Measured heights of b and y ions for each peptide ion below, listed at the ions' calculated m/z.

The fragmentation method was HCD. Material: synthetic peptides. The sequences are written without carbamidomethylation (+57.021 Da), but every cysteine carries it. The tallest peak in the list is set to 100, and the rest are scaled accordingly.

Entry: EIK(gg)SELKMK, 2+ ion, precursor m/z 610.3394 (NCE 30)
147.113=35 = y1;243.134=9 = b2;278.153=46 = y2;406.248=27 = y3
485.272=25 = b3;489.276=75 = y7^2;519.332=25 = y4;537.287=2 = b8^2
545.818=18 = y8^2;572.304=15 = b4;648.375=16 = y5;735.407=100 = y6
814.430=5 = b6;942.525=5 = b7;977.545=51 = y7;1073.566=8 = b8
1090.629=1 = y8

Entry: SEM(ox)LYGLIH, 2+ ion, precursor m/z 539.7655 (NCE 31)
156.077=100 = y1;217.082=40 = b2;269.161=31 = y2;364.117=42 = b3
439.266=42 = y4;477.201=8 = b4;602.330=58 = y5;715.414=39 = y6
862.449=32 = y7

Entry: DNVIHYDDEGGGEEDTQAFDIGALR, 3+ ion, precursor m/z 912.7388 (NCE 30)
175.119=16 = y1;230.077=21 = b2;288.203=11 = y2;329.146=21 = b3
359.240=7 = y3;416.262=56 = y4;442.230=5 = b4;529.346=64 = y5
579.289=22 = b5;579.739=2 = b10^2;608.249=2 = b11^2;636.760=3 = b12^2
644.373=47 = y6;701.281=5 = b13^2;742.352=12 = b6;791.441=91 = y7
857.379=12 = b7;862.478=100 = y8;873.840=6 = b16^2;973.388=6 = b18^2
990.537=36 = y9;1091.584=20 = y10;1101.448=20 = b9;1158.470=13 = b10
1206.611=18 = y11;1215.491=16 = b11;1272.513=16 = b12;1335.654=8 = y12
1401.555=19 = b13;1530.598=8 = b14;1645.625=2 = b15

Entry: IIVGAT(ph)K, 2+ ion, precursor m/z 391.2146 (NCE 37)
147.113=87 = y1;227.175=100 = b2;328.127=5 = y2;456.185=45 = y4
555.254=56 = y5;668.338=8 = y6

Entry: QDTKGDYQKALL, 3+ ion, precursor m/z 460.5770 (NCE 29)
132.102=49 = y1;244.093=31 = b2;345.140=6 = b3;454.248=4 = y8^2
473.235=4 = b4;532.754=20 = b9^2;568.273=49 = b10^2;624.815=100 = b11^2
645.284=16 = b6;808.347=35 = b7;936.406=35 = b8;1064.501=4 = b9

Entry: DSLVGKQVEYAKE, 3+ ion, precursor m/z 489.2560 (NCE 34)
148.060=98 = y1;203.066=68 = b2;255.632=3 = y4^2;276.155=100 = y2
316.150=35 = b3;347.193=41 = y3;364.701=2 = b7^2;415.219=9 = b4
472.240=3 = b5;497.764=17 = y8^2;510.256=39 = y4;526.275=81 = y9^2
575.809=62 = y10^2;600.335=3 = b6;632.351=14 = y11^2;639.298=27 = y5
728.394=13 = b7;738.367=20 = y6;827.462=2 = b8;866.425=18 = y7
994.520=1 = y8;1051.542=9 = y9

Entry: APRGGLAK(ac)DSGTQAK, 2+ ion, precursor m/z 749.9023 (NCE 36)
147.113=23 = y1;218.150=54 = y2;346.208=10 = y3;397.238=12 = b8^2
447.256=9 = y4;454.751=12 = b9^2;552.325=20 = b6;577.302=9 = b12^2
591.310=31 = y6;623.362=21 = b7;793.468=36 = b8;908.495=100 = b9
995.527=9 = b10;1052.548=25 = b11;1153.596=22 = b12;1281.655=11 = b13
1352.692=7 = b14